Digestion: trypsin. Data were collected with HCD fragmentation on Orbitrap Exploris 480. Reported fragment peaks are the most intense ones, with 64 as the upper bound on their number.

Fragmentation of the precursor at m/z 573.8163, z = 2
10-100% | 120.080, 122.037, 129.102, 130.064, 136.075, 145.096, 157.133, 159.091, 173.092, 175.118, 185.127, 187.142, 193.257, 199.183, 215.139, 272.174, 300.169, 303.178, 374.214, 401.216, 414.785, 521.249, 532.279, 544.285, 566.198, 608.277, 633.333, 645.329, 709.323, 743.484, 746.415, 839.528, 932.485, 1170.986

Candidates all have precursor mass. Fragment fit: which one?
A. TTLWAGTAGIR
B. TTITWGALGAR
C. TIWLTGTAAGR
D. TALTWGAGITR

C (TIWLTGTAAGR).

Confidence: confident, 99%
Fragment assignments: 175.12 = y1, 303.18 = y3, 374.21 = y4, 532.28 = y6, 633.33 = y7, 746.42 = y8, 932.49 = y9, 215.14 = b2, 401.22 = b3, 187.14 = a2, 145.10 = internal-TA-CO, 173.09 = internal-TA, 272.17 = internal-IW-CO, 300.17 = internal-IW, 159.09 = imm(W)